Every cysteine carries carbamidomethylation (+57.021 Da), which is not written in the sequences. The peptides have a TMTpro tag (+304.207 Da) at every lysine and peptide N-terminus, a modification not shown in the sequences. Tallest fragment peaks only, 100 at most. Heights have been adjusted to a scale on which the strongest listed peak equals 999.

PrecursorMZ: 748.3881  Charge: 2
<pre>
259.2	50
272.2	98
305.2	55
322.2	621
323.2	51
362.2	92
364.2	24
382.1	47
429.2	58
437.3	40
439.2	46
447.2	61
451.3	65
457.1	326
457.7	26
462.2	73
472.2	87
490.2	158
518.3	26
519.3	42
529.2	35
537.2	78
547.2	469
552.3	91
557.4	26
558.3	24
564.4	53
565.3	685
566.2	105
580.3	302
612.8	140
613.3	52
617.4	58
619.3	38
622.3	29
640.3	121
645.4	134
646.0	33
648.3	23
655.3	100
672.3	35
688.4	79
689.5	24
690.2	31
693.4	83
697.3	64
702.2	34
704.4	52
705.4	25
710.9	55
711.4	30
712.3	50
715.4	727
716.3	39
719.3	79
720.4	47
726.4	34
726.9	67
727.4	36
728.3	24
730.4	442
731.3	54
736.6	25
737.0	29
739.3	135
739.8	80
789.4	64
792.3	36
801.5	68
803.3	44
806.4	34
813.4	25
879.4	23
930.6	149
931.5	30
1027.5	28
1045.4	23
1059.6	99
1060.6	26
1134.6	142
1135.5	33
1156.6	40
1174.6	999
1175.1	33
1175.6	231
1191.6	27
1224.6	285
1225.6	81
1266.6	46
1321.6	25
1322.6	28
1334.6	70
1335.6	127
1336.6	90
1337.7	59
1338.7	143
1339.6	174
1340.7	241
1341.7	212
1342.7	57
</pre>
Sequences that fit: {"GPGTALEEDFR": "99%"}
Modified residues: only the fixed ones; Precursor mass error: -1.5 ppm; Explained intensity: 27%; Bonds covered: 9 of 10; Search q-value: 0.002; Protein match: Probable ribonuclease ZC3H12D (ZC3H12D, A2A288); Protein positions: 73-83; Neutral mass: 1494.762 Da; Order not fixed by the main ion series: G3-T4
Peak identities: 1174.6 b9, 322.2 y2, 930.6 b7, 1134.6 y10, 739.3 p-H2O 2+, 566.2 y4, 1059.6 b8, 362.2 b1, 688.4 b5, 801.5 b6, 617.4 b4, 305.2 y2-NH3, 519.3 y9 2+, 437.3 y3, 1156.6 b9-H2O, 1135.5 y10 isotope, 931.5 b7 isotope, 1060.6 b8 isotope, 1321.6 b10, 689.5 b5 isotope, 879.4 y7

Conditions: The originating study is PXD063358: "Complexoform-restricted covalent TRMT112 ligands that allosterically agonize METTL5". Taxonomy: Homo sapiens. Experimental condition: strain: Ramos; material: cells; extract: streptavidin enrichment of probe-labelled proteins (protein-directed ABPP); method: TMT multiplex, MS3, Orbitrap; multiplexed conditions: DMSO or competitors FWG-1A, FWG-1B, FWG-2A, FWG-2B (50 µM, 3 h) followed by alkyne probes FWG-3A, FWG-3B, FWG-4A, FWG-4B (10 µM, 1 h); fraction: 04. Digestion enzyme: trypsin. Precursor fragmentation: CID. MS2 resolution: low (0.5 m/z tolerance).